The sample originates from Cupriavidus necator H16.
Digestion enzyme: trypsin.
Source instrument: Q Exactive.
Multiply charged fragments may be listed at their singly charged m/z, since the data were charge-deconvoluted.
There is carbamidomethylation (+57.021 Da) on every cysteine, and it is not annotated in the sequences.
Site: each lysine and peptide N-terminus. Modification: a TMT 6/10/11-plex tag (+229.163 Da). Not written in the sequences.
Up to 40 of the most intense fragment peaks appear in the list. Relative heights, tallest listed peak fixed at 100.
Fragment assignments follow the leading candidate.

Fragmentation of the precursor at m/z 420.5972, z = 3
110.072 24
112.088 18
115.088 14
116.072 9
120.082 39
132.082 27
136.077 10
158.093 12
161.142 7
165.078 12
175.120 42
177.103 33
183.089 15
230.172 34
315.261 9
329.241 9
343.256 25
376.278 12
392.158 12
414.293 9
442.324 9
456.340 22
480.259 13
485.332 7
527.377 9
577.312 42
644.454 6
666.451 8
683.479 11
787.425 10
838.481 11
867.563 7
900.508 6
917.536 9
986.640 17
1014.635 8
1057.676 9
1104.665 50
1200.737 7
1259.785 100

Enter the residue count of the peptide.
The peptide is 9 residues long.

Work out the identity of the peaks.
112.088 → imm(R-NH3)
120.082 → imm(F)
158.093 → y1-NH3
175.120 → y1
230.172 → cleaved tag
315.261 → a1
343.256 → b1
456.340 → b2
480.259 → y4
527.377 → b3
577.312 → y5
666.451 → b4-NH3
683.479 → b4
787.425 → y7-NH3
867.563 → b6
900.508 → y8-NH3
917.536 → y8
986.640 → a7
1014.635 → b7
1259.785 → parent

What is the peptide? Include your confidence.
LLARPSFAR (0.99)

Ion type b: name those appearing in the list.
b1, b2, b3, b4, b6 and b7.

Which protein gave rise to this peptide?
Glutathione S-transferase (H16_B2514, Q0JY78), residues 189 to 197.

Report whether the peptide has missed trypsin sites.
No missed sites.

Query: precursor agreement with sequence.
We calculate m/z 420.5977, so the error is -1.2 ppm.